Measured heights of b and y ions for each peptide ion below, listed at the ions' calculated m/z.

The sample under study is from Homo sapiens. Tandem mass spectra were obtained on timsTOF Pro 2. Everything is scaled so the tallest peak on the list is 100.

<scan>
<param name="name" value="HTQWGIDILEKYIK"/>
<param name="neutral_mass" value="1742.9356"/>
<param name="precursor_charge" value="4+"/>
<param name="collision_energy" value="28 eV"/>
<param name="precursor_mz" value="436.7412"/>
<mz_array>551.3552 610.2732 680.3978 793.4818 906.5659 1021.5928</mz_array>
<intensity_array>75.8 79.5 60.6 65.1 82.6 100.0</intensity_array>
<label>"y4" "b5" "y5" "y6" "y7" "y8"</label>
</scan>

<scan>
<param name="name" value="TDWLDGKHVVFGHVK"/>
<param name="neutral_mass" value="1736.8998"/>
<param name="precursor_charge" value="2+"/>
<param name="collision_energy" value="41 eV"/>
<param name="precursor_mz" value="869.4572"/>
<mz_array>403.1612 631.2722 686.3984 688.2937 816.3887 922.5258 1052.5160 1107.6422 1151.5844 1222.6691</mz_array>
<intensity_array>100.0 95.4 58.2 89.6 69.8 50.0 95.4 97.7 73.2 41.9</intensity_array>
<label>"b3" "b5" "y6" "b6" "b7" "y8" "b9" "y10" "b10" "y11"</label>
</scan>

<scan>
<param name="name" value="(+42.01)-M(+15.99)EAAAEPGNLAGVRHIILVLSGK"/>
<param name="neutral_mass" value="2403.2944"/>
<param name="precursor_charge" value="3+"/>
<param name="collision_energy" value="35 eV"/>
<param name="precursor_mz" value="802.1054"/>
<mz_array>319.0958 390.1329 404.2504 461.1701 503.3188 532.2072 646.4141 661.2498 681.9326 824.0068 842.5710 872.5333 937.0545 972.5731 1008.0917 1043.6102 1108.1315</mz_array>
<intensity_array>43.5 32.5 28.5 49.6 35.8 48.4 61.0 43.5 31.3 49.2 30.5 49.6 32.9 69.1 19.9 28.9 100.0</intensity_array>
<label>"b2" "b3" "y4" "b4" "y5" "b5" "y12²⁺" "b6" "y13²⁺" "y16²⁺" "y8" "y17²⁺" "y18²⁺" "y19²⁺" "y20²⁺" "y21²⁺" "y22²⁺"</label>
</scan>

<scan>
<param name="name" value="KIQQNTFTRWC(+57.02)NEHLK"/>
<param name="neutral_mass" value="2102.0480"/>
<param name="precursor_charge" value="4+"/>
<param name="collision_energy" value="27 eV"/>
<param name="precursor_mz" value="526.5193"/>
<mz_array>260.1969 370.2449 397.2558 498.3035 526.2984 571.7798 612.3464 622.3036 640.3413 695.8379 713.3940 746.3617 800.3719 803.3832 867.4125</mz_array>
<intensity_array>48.2 26.1 42.7 49.4 46.2 33.6 45.5 79.4 30.0 100.0 26.5 31.6 20.2 62.5 42.7</intensity_array>
<label>"y2" "b3" "y3" "b4" "y4" "y8²⁺" "b5" "y9²⁺" "y5" "y10²⁺" "b6" "y11²⁺" "y6" "y12²⁺" "y13²⁺"</label>
</scan>

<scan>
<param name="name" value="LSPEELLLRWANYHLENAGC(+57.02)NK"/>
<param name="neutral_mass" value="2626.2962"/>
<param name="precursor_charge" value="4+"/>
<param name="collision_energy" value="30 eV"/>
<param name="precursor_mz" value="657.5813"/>
<mz_array>261.1557 556.2613 663.2879 792.3305 793.4223 905.4146 1042.4735</mz_array>
<intensity_array>100.0 56.5 31.5 54.6 53.7 90.7 44.4</intensity_array>
<label>"y2" "b5" "y6" "y7" "b13²⁺" "y8" "y9"</label>
</scan>

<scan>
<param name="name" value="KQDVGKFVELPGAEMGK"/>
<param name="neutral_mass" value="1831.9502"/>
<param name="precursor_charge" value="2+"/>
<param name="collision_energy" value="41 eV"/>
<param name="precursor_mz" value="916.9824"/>
<mz_array>471.2562 528.2776 656.3726 689.3287 802.4128 931.4553 1031.5520 1144.6361 1177.5922 1362.7086 1498.7900</mz_array>
<intensity_array>90.0 100.0 77.3 83.6 76.4 72.7 28.2 54.5 38.2 63.6 22.7</intensity_array>
<label>"b4" "b5" "b6" "y7" "y8" "y9" "b9" "b10" "y11" "y13" "b14"</label>
</scan>

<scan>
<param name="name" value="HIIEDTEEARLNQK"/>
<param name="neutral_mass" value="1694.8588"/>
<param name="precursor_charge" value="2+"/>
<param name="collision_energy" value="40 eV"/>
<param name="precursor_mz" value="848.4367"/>
<mz_array>364.2343 608.3038 1088.5695 1332.6390 1445.7230</mz_array>
<intensity_array>100.0 56.3 58.2 36.4 26.4</intensity_array>
<label>"b3" "b5" "y9" "y11" "y12"</label>
</scan>

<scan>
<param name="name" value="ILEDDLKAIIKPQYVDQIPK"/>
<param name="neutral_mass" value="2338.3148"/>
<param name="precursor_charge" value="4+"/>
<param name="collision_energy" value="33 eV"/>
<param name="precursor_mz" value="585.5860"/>
<mz_array>227.1754 244.1656 357.2496 471.2449 485.3082 544.2928 562.8317 586.2719 600.3351 608.3402 664.8823 699.3560 699.4036 721.4243 756.9429 820.9666 820.9904 862.4669 870.5007 877.5323 898.4880 928.0142 935.0458 990.5255 992.0435 992.5593 1011.5721 1048.5856 1057.0806 1087.5782 1215.6732 1328.7573</mz_array>
<intensity_array>25.3 30.7 15.8 28.5 37.0 73.1 29.1 100.0 19.6 32.9 22.6 13.6 74.7 53.3 30.2 25.3 35.1 27.4 9.8 33.2 48.1 9.2 29.9 26.4 45.4 34.2 10.1 32.1 29.6 78.5 25.5 17.1</intensity_array>
<label>"b2" "y2" "y3" "b4" "y4" "y9²⁺" "b10²⁺" "b5" "y5" "y10²⁺" "y11²⁺" "b6" "y6" "y12²⁺" "y13²⁺" "b14²⁺" "y14²⁺" "y7" "b15²⁺" "y15²⁺" "b8" "b16²⁺" "y16²⁺" "y8" "b17²⁺" "y17²⁺" "b9" "b18²⁺" "y18²⁺" "y9" "y10" "y11"</label>
</scan>

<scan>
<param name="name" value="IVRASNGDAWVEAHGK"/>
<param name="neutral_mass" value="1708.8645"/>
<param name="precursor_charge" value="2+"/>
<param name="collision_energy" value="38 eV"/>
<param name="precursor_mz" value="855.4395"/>
<mz_array>341.1932 369.2609 541.2729 640.3413 813.4213 826.4206 897.4577 1369.6859</mz_array>
<intensity_array>53.6 70.9 65.5 90.0 100.0 42.7 58.2 11.8</intensity_array>
<label>"y3" "b3" "y5" "y6" "b8" "y7" "y8" "b13"</label>
</scan>

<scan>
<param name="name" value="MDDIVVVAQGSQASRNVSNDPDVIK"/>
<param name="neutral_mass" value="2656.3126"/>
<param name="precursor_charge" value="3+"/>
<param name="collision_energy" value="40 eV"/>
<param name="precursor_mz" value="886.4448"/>
<mz_array>359.2653 362.1017 444.2271 571.3450 574.2542 673.3225 772.3909 800.4149 843.4280 843.9239 885.9438 887.4469 907.9532 943.4717 971.4866 993.0060 1042.5402 1092.0743 1256.1108 1263.6433</mz_array>
<intensity_array>26.5 42.8 25.9 37.4 42.8 70.1 6.8 49.7 53.8 38.1 100.0 44.9 61.9 57.8 23.8 75.5 45.6 74.2 57.8 69.4</intensity_array>
<label>"y3" "b3" "y8²⁺" "y5" "b5" "b6" "b7" "y7" "b8" "y16²⁺" "b17²⁺" "y8" "y17²⁺" "y18²⁺" "b9" "y19²⁺" "y20²⁺" "y21²⁺" "b24²⁺" "y24²⁺"</label>
</scan>

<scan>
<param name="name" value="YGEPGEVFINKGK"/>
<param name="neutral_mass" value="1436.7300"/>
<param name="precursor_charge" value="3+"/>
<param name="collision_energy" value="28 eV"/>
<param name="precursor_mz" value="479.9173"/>
<mz_array>221.0921 332.2292 350.1347 353.7159 403.2502 446.2722 447.1874 496.2822 504.2089 544.8086 559.3562 609.3299 633.2515 637.8406 706.4246 732.3199 805.4930 879.3883 934.5356 991.5571 1088.6099 1234.6102</mz_array>
<intensity_array>15.0 12.6 19.2 22.6 18.3 67.0 16.3 15.0 16.0 100.0 32.5 8.6 28.0 10.8 90.7 17.5 39.7 7.5 9.2 41.2 10.5 1.0</intensity_array>
<label>"b2" "y3" "b3" "y6²⁺" "y7²⁺" "y4" "b4" "y9²⁺" "b5" "y10²⁺" "y5" "y11²⁺" "b6" "y12²⁺" "y6" "b7" "y7" "b8" "y8" "y9" "y10" "b11"</label>
</scan>

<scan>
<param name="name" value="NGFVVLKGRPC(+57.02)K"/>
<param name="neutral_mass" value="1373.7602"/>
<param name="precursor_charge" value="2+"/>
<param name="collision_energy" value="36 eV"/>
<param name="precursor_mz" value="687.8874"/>
<mz_array>319.1401 404.1962 418.2085 517.2769 560.2973 617.3188 630.3610 745.4138 758.4559 858.4978 957.5662 971.5785 1056.6346 1203.7030</mz_array>
<intensity_array>69.6 61.5 100.0 94.1 65.2 47.4 33.3 34.8 33.3 60.7 98.5 52.6 51.1 19.3</intensity_array>
<label>"b3" "y3" "b4" "b5" "y4" "y5" "b6" "y6" "b7" "y7" "y8" "b9" "y9" "y10"</label>
</scan>

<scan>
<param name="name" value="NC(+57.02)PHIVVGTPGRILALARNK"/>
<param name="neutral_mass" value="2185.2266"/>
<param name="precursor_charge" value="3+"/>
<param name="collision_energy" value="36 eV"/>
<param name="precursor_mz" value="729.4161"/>
<mz_array>261.1557 275.0808 372.1336 417.2568 509.1925 556.3566 622.2766 644.8326 655.4068 672.4152 683.9175 721.3450 733.4517 782.9859 785.4992 793.4352 820.4134 839.5280 898.5833 908.0574 956.5838 978.4825 1020.5678 1465.8961</mz_array>
<intensity_array>24.4 82.3 43.5 36.8 64.9 29.4 29.4 33.8 43.8 33.8 35.8 31.4 79.9 100.0 23.4 44.1 15.4 35.4 18.1 46.8 89.6 29.1 19.1 14.4</intensity_array>
<label>"y2" "b2" "b3" "y3" "b4" "y10²⁺" "b5" "b12²⁺" "y12²⁺" "y6" "y13²⁺" "b6" "y14²⁺" "y15²⁺" "y7" "b15²⁺" "b7" "y16²⁺" "y8" "y17²⁺" "y18²⁺" "b9" "b19²⁺" "y14"</label>
</scan>